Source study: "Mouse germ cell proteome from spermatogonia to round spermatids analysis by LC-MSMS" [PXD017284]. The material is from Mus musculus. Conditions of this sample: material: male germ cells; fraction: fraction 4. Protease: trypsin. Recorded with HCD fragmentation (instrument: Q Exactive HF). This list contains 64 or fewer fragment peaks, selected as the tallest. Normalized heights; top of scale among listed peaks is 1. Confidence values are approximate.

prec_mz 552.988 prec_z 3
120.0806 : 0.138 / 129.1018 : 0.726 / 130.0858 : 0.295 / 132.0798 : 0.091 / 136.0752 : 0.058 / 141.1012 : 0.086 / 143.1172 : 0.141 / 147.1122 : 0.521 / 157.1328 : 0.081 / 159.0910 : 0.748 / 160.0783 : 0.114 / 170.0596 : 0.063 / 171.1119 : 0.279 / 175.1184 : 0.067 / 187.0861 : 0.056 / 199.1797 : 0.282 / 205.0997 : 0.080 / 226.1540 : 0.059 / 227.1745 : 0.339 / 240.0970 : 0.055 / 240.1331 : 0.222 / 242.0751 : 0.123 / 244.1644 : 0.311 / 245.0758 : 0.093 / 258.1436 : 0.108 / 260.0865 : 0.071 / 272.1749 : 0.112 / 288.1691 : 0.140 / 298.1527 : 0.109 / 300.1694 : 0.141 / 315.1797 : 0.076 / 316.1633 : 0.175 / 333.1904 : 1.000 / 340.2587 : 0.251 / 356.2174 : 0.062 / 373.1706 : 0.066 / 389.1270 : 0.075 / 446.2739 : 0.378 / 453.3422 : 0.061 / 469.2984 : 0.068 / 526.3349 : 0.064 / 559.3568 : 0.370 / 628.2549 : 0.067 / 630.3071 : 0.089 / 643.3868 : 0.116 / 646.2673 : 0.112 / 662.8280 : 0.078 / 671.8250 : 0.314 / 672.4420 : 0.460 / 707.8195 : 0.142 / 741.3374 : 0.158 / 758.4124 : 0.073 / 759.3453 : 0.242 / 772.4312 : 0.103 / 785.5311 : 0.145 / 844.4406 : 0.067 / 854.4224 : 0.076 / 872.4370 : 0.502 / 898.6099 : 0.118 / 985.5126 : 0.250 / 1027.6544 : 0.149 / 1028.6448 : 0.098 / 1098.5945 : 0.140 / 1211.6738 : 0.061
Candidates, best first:
* LGSDEKELILLLWK (confidence 0.99)
Mods: none; Formula: C78H129N17O22; Calculated mass: 1655.9498 Da; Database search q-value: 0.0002; Protein: Epithelial splicing regulatory protein 1 (Esrp1, Q3US41); Order taken from the database: E5-K6
Marked peaks: 129.1018 [y1-H2O], 130.0858 [y1-NH3], 143.1172 [a2], 147.1122 [y1], 159.0910 [imm W], 171.1119 [b2], 199.1797 [LI-CO internal], 227.1745 [LI internal], 240.1331 [b3-H2O], 242.0751 [GSD-H2O internal], 245.0758 [DE internal], 258.1436 [b3], 260.0865 [GSD internal], 272.1749 [LW-CO internal], 300.1694 [LW internal], 315.1797 [y2-H2O], 316.1633 [y2-NH3], 333.1904 [y2], 340.2587 [LIL internal], 356.2174 [ELI internal], 373.1706 [b4], 389.1270 [GSDE internal], 446.2739 [y3], 453.3422 [LILL internal], 469.2984 [ELIL internal], 526.3349 [LLLW internal], 559.3568 [y4], 630.3071 [b6], 672.4420 [y5], 741.3374 [b7-H2O], 759.3453 [b7], 772.4312 [y13++], 785.5311 [y6], 844.4406 [a8], 854.4224 [b8-H2O], 872.4370 [b8], 898.6099 [y7], 985.5126 [b9], 1027.6544 [y8], 1098.5945 [b10], 1211.6738 [b11]